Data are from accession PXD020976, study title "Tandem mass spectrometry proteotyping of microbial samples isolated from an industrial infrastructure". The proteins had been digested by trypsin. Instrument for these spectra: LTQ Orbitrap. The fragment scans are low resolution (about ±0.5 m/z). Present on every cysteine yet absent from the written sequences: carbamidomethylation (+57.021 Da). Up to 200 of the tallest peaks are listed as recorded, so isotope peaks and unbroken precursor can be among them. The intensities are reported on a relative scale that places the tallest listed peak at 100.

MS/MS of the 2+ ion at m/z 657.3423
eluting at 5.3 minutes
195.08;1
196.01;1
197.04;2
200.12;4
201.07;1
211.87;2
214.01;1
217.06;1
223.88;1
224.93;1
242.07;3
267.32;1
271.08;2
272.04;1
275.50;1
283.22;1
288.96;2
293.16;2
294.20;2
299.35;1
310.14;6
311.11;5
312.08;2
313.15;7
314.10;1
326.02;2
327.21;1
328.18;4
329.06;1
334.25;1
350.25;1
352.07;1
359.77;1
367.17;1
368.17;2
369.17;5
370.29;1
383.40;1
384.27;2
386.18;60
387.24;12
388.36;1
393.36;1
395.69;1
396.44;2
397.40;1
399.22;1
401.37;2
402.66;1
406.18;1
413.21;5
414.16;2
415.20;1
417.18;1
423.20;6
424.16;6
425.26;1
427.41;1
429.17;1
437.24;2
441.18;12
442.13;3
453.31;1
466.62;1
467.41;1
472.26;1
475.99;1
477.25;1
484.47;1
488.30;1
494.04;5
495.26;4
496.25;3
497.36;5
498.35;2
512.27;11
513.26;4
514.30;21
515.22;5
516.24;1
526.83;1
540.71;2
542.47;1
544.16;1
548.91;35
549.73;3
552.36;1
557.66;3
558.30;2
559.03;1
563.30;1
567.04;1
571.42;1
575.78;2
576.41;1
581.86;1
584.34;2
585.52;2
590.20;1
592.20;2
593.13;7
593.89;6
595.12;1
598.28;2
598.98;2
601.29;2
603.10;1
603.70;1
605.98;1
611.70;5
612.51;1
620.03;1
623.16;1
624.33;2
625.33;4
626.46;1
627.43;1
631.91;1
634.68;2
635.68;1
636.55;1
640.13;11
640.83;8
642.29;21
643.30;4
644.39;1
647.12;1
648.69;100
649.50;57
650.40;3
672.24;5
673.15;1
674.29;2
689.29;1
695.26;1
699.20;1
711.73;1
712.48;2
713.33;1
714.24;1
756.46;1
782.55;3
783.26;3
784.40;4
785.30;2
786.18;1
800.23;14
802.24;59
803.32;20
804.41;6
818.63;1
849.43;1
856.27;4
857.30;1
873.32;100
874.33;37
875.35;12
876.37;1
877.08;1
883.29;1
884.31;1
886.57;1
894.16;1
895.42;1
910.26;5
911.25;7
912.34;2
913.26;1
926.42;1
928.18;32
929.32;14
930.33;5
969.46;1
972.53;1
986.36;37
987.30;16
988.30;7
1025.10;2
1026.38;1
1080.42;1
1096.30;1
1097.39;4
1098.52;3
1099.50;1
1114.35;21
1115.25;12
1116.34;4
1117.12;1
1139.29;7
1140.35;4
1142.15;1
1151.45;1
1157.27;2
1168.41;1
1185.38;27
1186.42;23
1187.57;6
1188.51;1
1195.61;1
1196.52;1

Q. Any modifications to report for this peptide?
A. No, none to report.

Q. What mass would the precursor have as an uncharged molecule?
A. From (m/z − 1.00728) × 2 we get 1312.670 Da.

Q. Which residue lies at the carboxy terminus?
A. The residue is arginine (R).

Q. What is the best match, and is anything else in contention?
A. KAQIACQQPNR [99%]

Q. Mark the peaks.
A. {"648.69": "precursor-H2O(2+)", "873.32": "y7", "386.18": "y3", "802.24": "y6", "874.33": "y7 iso1", "986.36": "y8", "928.18": "b8", "1185.38": "y10", "1186.42": "y10 iso1", "1114.35": "y9", "514.30": "y4", "642.29": "y5", "803.32": "y6 iso1", "987.30": "y8 iso1", "929.32": "b8 iso1", "800.23": "b7", "387.24": "y3 iso1", "441.18": "b4", "1115.25": "y9 iso1", "512.27": "b5", "911.25": "b8-NH3", "423.20": "b4-H2O", "310.14": "b3-H2O", "369.17": "y3-NH3", "910.26": "b8-H2O", "413.21": "a4", "515.22": "y4 iso1", "672.24": "b6", "643.30": "y5 iso1", "856.27": "y7-NH3", "328.18": "b3", "1097.39": "y9-NH3", "513.26": "b5 iso1", "200.12": "b2", "783.26": "b7-NH3", "442.13": "b4 iso1", "1098.52": "y9-NH3 iso1", "912.34": "b8-NH3 iso1", "368.17": "y3-H2O", "673.15": "b6 iso1", "370.29": "y3-NH3 iso1", "857.30": "y7-NH3 iso1"}